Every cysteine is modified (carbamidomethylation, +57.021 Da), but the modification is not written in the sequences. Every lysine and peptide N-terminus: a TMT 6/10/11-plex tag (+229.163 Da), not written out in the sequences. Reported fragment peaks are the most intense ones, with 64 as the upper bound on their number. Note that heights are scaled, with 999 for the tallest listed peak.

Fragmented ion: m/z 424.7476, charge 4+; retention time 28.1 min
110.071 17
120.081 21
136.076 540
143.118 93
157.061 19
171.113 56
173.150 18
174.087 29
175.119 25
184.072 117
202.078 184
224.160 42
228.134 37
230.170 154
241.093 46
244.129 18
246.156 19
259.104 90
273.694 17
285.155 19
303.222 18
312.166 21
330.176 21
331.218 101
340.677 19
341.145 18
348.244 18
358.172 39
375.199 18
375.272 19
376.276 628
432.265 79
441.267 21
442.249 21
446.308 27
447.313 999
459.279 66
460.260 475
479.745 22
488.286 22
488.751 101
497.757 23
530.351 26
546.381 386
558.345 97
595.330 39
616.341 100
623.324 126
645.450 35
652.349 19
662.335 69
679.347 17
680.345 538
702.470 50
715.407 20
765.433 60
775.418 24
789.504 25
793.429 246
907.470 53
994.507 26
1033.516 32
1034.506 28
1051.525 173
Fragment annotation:
376.276 → y1 +K
447.313 → y2 +A
224.160 → y2++
546.381 → y3 +V
273.694 → y3++
645.450 → y4 +V
702.470 → y5 +G
789.504 → y6 +S
331.218 → b1 +T
460.260 → b2 +E
623.324 → b3 +Y
680.345 → b4 +G
793.429 → b5 +L
907.470 → b6 +N
994.507 → b7 +S
1051.525 → b8 +G
442.249 → b2-H2O
662.335 → b4-H2O
775.418 → b5-H2O
1033.516 → b8-H2O
1034.506 → b8-NH3
303.222 → a1
432.265 → a2
595.330 → a3
652.349 → a4
765.433 → a5
143.118 → int(GL-CO)
171.113 → int(GL)
228.134 → int(LN)
241.093 → int(NSG-H2O)
244.129 → int(SGV)
259.104 → int(NSG)
285.155 → int(GLN)
358.172 → int(NSGV)
136.076 → imm(Y)
230.170 → whole tag
Putative IDs:
1) TEYGLNSGVVAK, 99%
PTMs: only the fixed ones
Formula: C70[13C]8H128N16[15N]2O23
Monoisotopic mass: 1694.9609 Da
Error: +0.2 ppm
Share of listed intensity explained: 83%
Backbone bonds with an ion: 11 of 11
Observed mass: 1694.961 Da
Order taken from the database: none

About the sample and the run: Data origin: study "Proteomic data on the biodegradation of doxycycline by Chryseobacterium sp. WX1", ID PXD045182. Sample source (organism): Chryseobacterium sp. P567. Recorded for this sample: strain: WX1; material: cells; time: 24 h; medium: doxycycline degradation medium. Proteolysis: trypsin. The mass spectrometer used was Orbitrap Exploris 480, with HCD as the fragmentation method.